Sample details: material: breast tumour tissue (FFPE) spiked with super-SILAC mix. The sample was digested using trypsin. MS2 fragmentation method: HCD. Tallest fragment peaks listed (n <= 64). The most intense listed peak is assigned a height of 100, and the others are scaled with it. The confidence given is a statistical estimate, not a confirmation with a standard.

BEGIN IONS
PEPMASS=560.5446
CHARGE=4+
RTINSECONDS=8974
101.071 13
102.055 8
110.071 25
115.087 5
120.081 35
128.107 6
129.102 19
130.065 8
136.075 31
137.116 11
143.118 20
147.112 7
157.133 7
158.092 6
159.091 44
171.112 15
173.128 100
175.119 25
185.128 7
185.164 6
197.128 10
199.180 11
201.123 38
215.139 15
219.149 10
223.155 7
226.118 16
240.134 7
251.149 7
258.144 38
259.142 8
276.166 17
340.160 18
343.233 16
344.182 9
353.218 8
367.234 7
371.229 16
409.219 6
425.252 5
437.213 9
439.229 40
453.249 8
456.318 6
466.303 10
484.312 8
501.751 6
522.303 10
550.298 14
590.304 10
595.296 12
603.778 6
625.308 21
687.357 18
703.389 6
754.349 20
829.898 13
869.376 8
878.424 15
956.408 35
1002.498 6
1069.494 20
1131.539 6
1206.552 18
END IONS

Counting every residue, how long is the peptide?
19 residues long.

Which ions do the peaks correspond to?
173.128 (a2), 159.091 (imm. W), 439.229 (y3), 258.144 (b3), 201.123 (b2), 956.408 (y7), 136.075 (imm. Y), 175.119 (y1), 110.071 (imm. H), 625.308 (y4), 143.118 (int. GL-28), 754.349 (y5), 1069.494 (y8), 1206.552 (y9), 687.357 (int. PPQNIH), 340.160 (int. PQN), 276.166 (y2), 371.229 (b4), 226.118 (int. PQ), 343.233 (a4), 171.112 (int. GL), 878.424 (y14(2+)), 550.298 (int. PPQNI), 829.898 (y13(2+)), 101.071 (imm. Q), 590.304 (int. PQNIH), 466.303 (b5-18), 437.213 (int. PPQN), 353.218 (b4-18), 869.376 (y6), 259.142 (y2-17), 102.055 (imm. E), 484.312 (b5), 251.149 (int. IH), 223.155 (int. IH-28), 240.134 (b3-18), 603.778 (y9(2+)), 456.318 (a5), 703.389 (int. PQNIHI), 158.092 (y1-17)

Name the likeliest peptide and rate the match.
TVGLLPPQNIHISDEWYTR 99%